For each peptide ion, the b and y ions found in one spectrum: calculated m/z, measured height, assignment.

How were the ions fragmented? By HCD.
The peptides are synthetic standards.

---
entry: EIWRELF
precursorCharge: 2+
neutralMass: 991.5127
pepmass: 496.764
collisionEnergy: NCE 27
data:
  - [166.09, 1.00, "y1+"]
  - [750.39, 0.83, "y5+"]
  - [827.44, 0.24, "b6+"]
  - [564.31, 0.18, "y4+"]
  - [714.36, 0.09, "b5+"]
  - [279.17, 0.08, "y2+"]
  - [243.13, 0.07, "b2+"]
  - [585.31, 0.06, "b4+"]
  - [863.48, 0.04, "y6+"]
  - [432.24, 0.03, "y6++"]
  - [375.70, 0.02, "y5++"]

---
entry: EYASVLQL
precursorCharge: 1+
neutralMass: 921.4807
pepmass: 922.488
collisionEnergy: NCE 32
data:
  - [293.11, 1.00, "b2+"]
  - [364.15, 0.92, "b3+"]
  - [451.18, 0.79, "b4+"]
  - [260.16, 0.69, "y2+"]
  - [550.25, 0.59, "b5+"]
  - [373.24, 0.33, "y3+"]
  - [663.33, 0.23, "b6+"]

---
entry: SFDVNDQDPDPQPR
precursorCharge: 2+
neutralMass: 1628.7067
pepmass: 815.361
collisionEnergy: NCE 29
data:
  - [497.28, 1.00, "y4+"]
  - [350.13, 0.64, "b3+"]
  - [709.36, 0.56, "y6+"]
  - [1181.52, 0.28, "y10+"]
  - [272.17, 0.27, "y2+"]
  - [824.39, 0.15, "y7+"]
  - [235.11, 0.14, "b2+"]
  - [1067.48, 0.13, "y9+"]
  - [952.45, 0.10, "y8+"]
  - [449.20, 0.07, "b4+"]
  - [1395.61, 0.05, "y12+"]
  - [678.27, 0.04, "b6+"]
  - [1280.59, 0.04, "y11+"]
  - [563.25, 0.03, "b5+"]
  - [612.31, 0.03, "y5+"]
  - [921.36, 0.03, "b8+"]
  - [175.12, 0.02, "y1+"]
  - [400.23, 0.02, "y3+"]
  - [806.33, 0.02, "b7+"]
  - [591.26, 0.01, "y10++"]

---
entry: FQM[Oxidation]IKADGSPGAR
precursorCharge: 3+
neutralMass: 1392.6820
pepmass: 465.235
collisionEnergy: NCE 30
data:
  - [400.23, 1.00, "y4+"]
  - [559.78, 0.79, "y11++"]
  - [200.62, 0.56, "y4++"]
  - [544.28, 0.43, "y6+"]
  - [730.35, 0.42, "y8+"]
  - [276.13, 0.36, "b2+"]
  - [429.73, 0.29, "y9++"]
  - [659.31, 0.29, "y7+"]
  - [303.18, 0.23, "y3+"]
  - [623.81, 0.19, "y12++"]
  - [423.17, 0.17, "b3+"]
  - [175.12, 0.12, "y1+"]
  - [858.44, 0.12, "y9+"]
  - [486.27, 0.11, "y10++"]
  - [487.26, 0.10, "y5+"]
  - [454.22, 0.08, "b8++"]
  - [536.25, 0.06, "b4+"]
  - [425.71, 0.04, "b7++"]
  - [368.20, 0.03, "b6++"]
  - [244.13, 0.02, "y5++"]
  - [246.16, 0.02, "y2+"]
  - [735.39, 0.02, "b6+"]
  - [971.53, 0.02, "y10+"]
  - [907.43, 0.01, "b8+"]
  - [994.47, 0.01, "b9+"]

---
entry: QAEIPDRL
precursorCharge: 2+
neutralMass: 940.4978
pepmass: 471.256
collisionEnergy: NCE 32
data:
  - [500.28, 1.00, "y4+"]
  - [742.41, 0.23, "y6+"]
  - [405.71, 0.19, "b7++"]
  - [613.37, 0.17, "y5+"]
  - [288.20, 0.14, "y2+"]
  - [813.45, 0.08, "y7+"]
  - [250.65, 0.07, "y4++"]
  - [329.15, 0.07, "b3+"]
  - [200.10, 0.05, "b2+"]
  - [403.23, 0.03, "y3+"]
  - [132.10, 0.02, "y1+"]